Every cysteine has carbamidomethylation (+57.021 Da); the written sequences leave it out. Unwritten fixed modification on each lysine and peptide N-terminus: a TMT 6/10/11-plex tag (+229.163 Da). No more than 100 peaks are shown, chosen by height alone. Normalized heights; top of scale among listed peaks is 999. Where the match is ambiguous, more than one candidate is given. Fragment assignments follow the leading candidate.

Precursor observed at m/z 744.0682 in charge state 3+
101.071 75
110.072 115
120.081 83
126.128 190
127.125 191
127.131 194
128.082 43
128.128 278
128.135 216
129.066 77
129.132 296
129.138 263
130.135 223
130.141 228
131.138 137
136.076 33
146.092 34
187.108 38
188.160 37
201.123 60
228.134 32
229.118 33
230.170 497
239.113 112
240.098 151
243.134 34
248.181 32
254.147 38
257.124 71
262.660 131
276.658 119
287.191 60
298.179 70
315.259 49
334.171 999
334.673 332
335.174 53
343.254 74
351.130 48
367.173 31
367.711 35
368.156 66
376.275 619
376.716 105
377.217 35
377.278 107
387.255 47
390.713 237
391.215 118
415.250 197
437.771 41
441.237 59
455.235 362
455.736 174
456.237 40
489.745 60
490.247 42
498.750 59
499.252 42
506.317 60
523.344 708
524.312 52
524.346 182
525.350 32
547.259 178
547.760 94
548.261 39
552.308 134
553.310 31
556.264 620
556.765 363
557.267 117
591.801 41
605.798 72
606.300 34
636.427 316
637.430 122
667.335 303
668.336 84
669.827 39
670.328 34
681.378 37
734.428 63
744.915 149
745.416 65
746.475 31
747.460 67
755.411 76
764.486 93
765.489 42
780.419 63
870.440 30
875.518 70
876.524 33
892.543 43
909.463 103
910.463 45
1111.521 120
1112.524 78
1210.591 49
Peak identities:
Q immonium	101.07
H immonium	110.07
F immonium	120.08
tag reporter	126.13
tag reporter	127.13
tag reporter	127.13
tag reporter	128.13
tag reporter	128.14
tag reporter	129.13
tag reporter	129.14
tag reporter	130.14
tag reporter	130.14
tag reporter	131.14
internal DL-CO	201.12
internal VQ	228.13
internal DL	229.12
intact tag	230.17
internal LE	243.13
internal QQ	257.12
b3++	276.66
b1	287.19
b4++	334.17
b4++ 13C	334.67
b4++ 13C2	335.17
y1	376.28
y1 13C	377.28
a2	387.26
b5++	390.71
b5++ 13C	391.22
b2	415.25
b6++	455.24
b6++ 13C	455.74
b6++ 13C2	456.24
b7-H2O++	489.75
b7-H2O++ 13C	490.25
b7++	498.75
b7++ 13C	499.25
y2-NH3	506.32
y2	523.34
a3	524.31
y2 13C	524.35
y2 13C2	525.35
b8-H2O++	547.26
b8-H2O++ 13C	547.76
b8-H2O++ 13C2	548.26
b3	552.31
b3 13C	553.31
b8++	556.26
b8++ 13C	556.77
b8++ 13C2	557.27
b9++	605.80
b9++ 13C	606.30
y3	636.43
y3 13C	637.43
b4	667.34
b4 13C	668.34
b10++	669.83
b10++ 13C	670.33
y4-H2O	746.48
y4-NH3	747.46
y4	764.49
y4 13C	765.49
b5	780.42
y5-NH3	875.52
y5-NH3 13C	876.52
y5	892.54
b6	909.46
b6 13C	910.46
b8	1111.52
b8 13C	1112.52
b9	1210.59
Interpretation: GQHDLESDVQQQLFK (confidence 0.99)
Modified residues: only the fixed ones | Formula: C92[13C]8H158N24[15N]2O31 | Monoisotopic mass: 2229.1795 Da | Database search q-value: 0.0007 | Protein's organism: Mus musculus | Neutral mass: 2229.183 Da

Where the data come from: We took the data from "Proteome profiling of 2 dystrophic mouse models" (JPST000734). organism=Mus musculus. For digestion, trypsin was used. The instrument in this experiment was Q Exactive; ions were fragmented by HCD.